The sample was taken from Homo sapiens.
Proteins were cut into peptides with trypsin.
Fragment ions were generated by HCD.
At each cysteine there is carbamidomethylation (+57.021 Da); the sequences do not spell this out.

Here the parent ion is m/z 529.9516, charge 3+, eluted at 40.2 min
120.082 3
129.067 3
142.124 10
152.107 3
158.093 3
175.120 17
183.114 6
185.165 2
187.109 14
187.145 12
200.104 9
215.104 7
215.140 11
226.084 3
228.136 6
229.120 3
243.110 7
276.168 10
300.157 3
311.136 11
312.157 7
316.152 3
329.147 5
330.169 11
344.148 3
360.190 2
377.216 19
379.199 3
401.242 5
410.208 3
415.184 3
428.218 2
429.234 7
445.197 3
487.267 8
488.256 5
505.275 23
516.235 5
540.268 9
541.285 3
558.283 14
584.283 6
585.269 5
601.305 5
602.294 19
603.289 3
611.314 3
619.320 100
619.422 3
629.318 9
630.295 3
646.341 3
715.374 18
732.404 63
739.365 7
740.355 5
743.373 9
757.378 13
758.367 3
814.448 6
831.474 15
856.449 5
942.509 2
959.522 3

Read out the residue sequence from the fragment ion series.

Precursor m/z 529.9516, charge 3+, neutral mass 1586.833 Da.

We read the y series from the C-terminus, starting from water plus a proton (19.018):
y1 175.120: +156.102 = R
y2 276.168: +101.048 = T
y3 377.216: +101.048 = T
y4 505.275: +128.059 = Q
y5 619.320: +114.045 = N
y6 732.404: +113.084 = L/I
y7 831.474: +99.070 = V
Gap between the last y ion and the whole peptide (MH+): 756.37 = a gap, left open

Stepping through the b ions from the N-terminus, beginning from a proton (1.007):
b2 215.140: +214.133 = a mass that would fit L/I + T
b3 330.169: +115.029 = D
b4 429.234: +99.065 = V
b5 558.283: +129.049 = E
b6 629.318: +71.035 = A
b7 757.378: +128.060 = Q
b8 856.449: +99.071 = V

Putting the steps together: <214.133>DVEAQVLNQTTR. This is not a full sequence. Read L as L or I.

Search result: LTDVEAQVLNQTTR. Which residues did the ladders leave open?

LT weighs 214.132, for the gap of 214.133.
Peptide mass: 1586.826 Da (calculated).

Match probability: 99%
Annotated peaks:
158.09  y1-NH3
175.12  y1
187.11  internal DV-CO
187.15  a2
200.10  internal AQ
215.10  internal DV
215.14  b2
228.14  internal QV
229.12  internal VE
243.11  internal NQ
276.17  y2
300.16  internal VEA
311.14  internal EAQ-H2O
312.16  b3-H2O
316.15  internal TDV
329.15  internal EAQ
330.17  b3
344.15  internal DVE
360.19  y3-NH3
377.22  y3
401.24  a4
415.18  internal DVEA
428.22  internal VEAQ
429.23  b4
445.20  internal TDVE
487.27  y4-H2O
505.28  y4
540.27  b5-H2O
558.28  b5
601.31  y5-H2O
602.29  y5-NH3
611.31  b6-H2O
619.32  y5
629.32  b6
715.37  y6-NH3
732.40  y6
739.37  b7-H2O
740.36  b7-NH3
757.38  b7
814.45  y7-NH3
831.47  y7
856.45  b8
942.51  y8-NH3